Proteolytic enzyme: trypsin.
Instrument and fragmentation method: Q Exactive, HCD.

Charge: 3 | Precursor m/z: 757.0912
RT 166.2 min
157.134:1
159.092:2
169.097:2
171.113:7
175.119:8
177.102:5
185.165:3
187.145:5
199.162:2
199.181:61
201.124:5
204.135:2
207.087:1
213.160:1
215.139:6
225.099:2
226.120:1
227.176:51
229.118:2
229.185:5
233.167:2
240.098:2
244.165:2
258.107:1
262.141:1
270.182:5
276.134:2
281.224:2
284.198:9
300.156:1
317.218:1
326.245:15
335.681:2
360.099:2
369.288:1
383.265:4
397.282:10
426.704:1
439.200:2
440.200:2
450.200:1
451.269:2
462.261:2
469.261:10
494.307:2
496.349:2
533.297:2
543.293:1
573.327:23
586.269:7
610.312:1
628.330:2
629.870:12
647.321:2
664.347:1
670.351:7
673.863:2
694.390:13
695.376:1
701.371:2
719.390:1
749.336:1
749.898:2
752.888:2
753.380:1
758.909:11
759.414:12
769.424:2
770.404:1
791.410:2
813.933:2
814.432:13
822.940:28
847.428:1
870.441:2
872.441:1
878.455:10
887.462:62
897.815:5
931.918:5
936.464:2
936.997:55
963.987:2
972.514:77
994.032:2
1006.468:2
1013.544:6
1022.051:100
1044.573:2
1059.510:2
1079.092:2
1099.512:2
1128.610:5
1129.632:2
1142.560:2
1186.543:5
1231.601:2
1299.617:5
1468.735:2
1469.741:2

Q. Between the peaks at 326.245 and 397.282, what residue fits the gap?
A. The step is 71.037; alanine (A) has residue mass 71.037 and matches it.

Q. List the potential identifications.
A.
1. LIVAVEQEEIPRLQALYER (very strong, 99%)

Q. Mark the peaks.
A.
mz,ion
171.113,int. VA
175.119,y(1)
185.165,int. IV-CO
199.181,a(2)
201.124,int. VE-CO
213.160,int. IV
227.176,b(2)
229.118,int. VE
240.098,int. EQ-H2O
258.107,int. EQ
270.182,int. VAV
284.198,int. IVA
300.156,int. AVE
326.245,b(3)
369.288,a(4)
383.265,int. IVAV
397.282,b(4)
450.200,y(3)-NH3
496.349,b(5)
573.327,y(9)^2+
629.870,y(10)^2+
694.390,y(11)^2+
758.909,y(12)^2+
759.414,y(12)^2+ 13C
813.933,y(13)-H2O^2+
814.432,y(13)-NH3^2+
822.940,y(13)^2+
878.455,y(14)-H2O^2+
887.462,y(14)^2+
936.997,y(15)^2+
972.514,y(16)^2+
1013.544,y(17)-NH3^2+
1022.051,y(17)^2+
1128.610,y(9)-NH3

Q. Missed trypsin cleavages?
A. 1; cleavage was missed after R12.

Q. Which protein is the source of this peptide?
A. L-2-hydroxyglutarate dehydrogenase, mitochondrial (L2hgdh, Q91YP0), residues 138 to 156.

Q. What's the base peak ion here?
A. The signal at m/z 1022.051 is annotated y(17)^2+: the last 17 residues (VAVEQEEIPRLQALYER), charge 2+.